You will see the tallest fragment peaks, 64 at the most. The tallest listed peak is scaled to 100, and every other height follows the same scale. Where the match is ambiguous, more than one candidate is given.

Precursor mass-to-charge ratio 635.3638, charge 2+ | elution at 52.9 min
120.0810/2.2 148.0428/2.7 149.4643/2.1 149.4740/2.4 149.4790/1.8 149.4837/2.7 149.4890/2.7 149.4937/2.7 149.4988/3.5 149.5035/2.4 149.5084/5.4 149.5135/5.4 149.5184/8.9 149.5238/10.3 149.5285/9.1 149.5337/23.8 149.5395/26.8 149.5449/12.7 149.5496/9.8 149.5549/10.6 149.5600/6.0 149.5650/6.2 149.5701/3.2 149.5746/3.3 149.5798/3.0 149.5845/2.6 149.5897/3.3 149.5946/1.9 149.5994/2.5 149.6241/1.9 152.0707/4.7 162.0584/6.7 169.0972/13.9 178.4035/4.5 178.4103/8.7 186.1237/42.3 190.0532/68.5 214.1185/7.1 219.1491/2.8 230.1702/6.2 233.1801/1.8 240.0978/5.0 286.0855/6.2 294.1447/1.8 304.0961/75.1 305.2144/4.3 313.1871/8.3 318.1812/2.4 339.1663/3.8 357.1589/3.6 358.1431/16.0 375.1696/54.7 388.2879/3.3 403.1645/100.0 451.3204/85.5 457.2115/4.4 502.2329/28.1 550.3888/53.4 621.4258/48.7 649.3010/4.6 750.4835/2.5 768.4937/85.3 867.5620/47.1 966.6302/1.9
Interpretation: (+42.01)-M(+15.99)NVVFAVK(+304.21)
Probability correct: 99%
Modifications: acetylation on the N-terminus, oxidation on M1 and a TMTpro tag on K8
Theoretical neutral mass: 1268.7123 Da
Explained intensity: 75%
Cleavages seen: 7 of 7
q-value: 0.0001
Protein's organism: Homo sapiens
Annotated peaks:
120.0810/2.2[imm. F] 148.0428/2.7[?] 149.4643/2.1[?] 149.4740/2.4[?] 149.4790/1.8[?] 149.4837/2.7[?] 149.4890/2.7[?] 149.4937/2.7[?] 149.4988/3.5[?] 149.5035/2.4[?] 149.5084/5.4[?] 149.5135/5.4[?] 149.5184/8.9[?] 149.5238/10.3[?] 149.5285/9.1[?] 149.5337/23.8[?] 149.5395/26.8[?] 149.5449/12.7[?] 149.5496/9.8[?] 149.5549/10.6[?] 149.5600/6.0[?] 149.5650/6.2[?] 149.5701/3.2[?] 149.5746/3.3[?] 149.5798/3.0[?] 149.5845/2.6[?] 149.5897/3.3[?] 149.5946/1.9[?] 149.5994/2.5[?] 149.6241/1.9[?] 152.0707/4.7[?] 162.0584/6.7[a1] 169.0972/13.9[?] 178.4035/4.5[?] 178.4103/8.7[?] 186.1237/42.3[int. NV-CO] 190.0532/68.5[b1] 214.1185/7.1[int. NV] 219.1491/2.8[?] 230.1702/6.2[?] 233.1801/1.8[?] 240.0978/5.0[b2-CH4SO] 286.0855/6.2[b2-H2O] 294.1447/1.8[?] 304.0961/75.1[b2] 305.2144/4.3[intact tag] 313.1871/8.3[int. NVV] 318.1812/2.4[int. VFA] 339.1663/3.8[b3-CH4SO] 357.1589/3.6[?] 358.1431/16.0[?] 375.1696/54.7[a3] 388.2879/3.3[?] 403.1645/100.0[b3] 451.3204/85.5[y1] 457.2115/4.4[?] 502.2329/28.1[b4] 550.3888/53.4[y2] 621.4258/48.7[y3] 649.3010/4.6[b5] 750.4835/2.5[y4-H2O] 768.4937/85.3[y4] 867.5620/47.1[y5] 966.6302/1.9[y6]

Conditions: The sample material stems from Homo sapiens. Digestion: trypsin. Mass spectrometer: Orbitrap Fusion Lumos. Fragmentation method: HCD.